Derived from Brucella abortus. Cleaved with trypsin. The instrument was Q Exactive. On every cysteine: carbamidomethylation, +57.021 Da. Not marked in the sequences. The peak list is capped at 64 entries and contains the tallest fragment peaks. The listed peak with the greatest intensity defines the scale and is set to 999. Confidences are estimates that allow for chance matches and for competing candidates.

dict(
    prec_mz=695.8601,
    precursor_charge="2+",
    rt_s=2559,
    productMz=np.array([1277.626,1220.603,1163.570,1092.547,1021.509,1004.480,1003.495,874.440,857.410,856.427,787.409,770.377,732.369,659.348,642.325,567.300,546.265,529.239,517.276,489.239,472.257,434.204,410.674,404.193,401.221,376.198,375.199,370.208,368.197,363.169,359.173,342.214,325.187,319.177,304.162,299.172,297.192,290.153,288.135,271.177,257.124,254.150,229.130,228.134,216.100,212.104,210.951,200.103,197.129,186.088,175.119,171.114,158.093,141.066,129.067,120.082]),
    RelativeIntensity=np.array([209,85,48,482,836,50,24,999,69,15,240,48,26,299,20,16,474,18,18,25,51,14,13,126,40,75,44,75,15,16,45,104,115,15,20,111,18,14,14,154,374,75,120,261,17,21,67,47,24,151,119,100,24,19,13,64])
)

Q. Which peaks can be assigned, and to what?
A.
mz,ion
175.119,y1 +R
304.162,y2 +E
375.199,y3 +A
489.239,y4 +N
546.265,y5 +G
659.348,y6 +I
787.409,y7 +Q
874.440,y8 +S
1021.509,y9 +F
1092.547,y10 +A
1220.603,y12 +GA
1277.626,y13 +G
171.114,b2 +IG
228.134,b3 +G
299.172,b4 +A
370.208,b5 +A
517.276,b6 +F
732.369,b8 +SQ
158.093,y1-NH3
529.239,y5-NH3
642.325,y6-NH3
770.377,y7-NH3
856.427,y8-H2O
857.410,y8-NH3
1003.495,y9-H2O
1004.480,y9-NH3
271.177,a4
342.214,a5
129.067,internal GA
186.088,internal NA
200.103,internal GAA
216.100,internal SQ
257.124,internal GGAA
290.153,internal AAF
363.169,internal FSQ
434.204,internal AFSQ
120.082,immonium F

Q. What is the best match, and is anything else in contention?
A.
1) IGGAAFSQIGNAER, probability 99%

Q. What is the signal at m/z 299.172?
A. Assignment for m/z 299.172: b4, i.e. the first 4 residues (IGGA), charge 1+.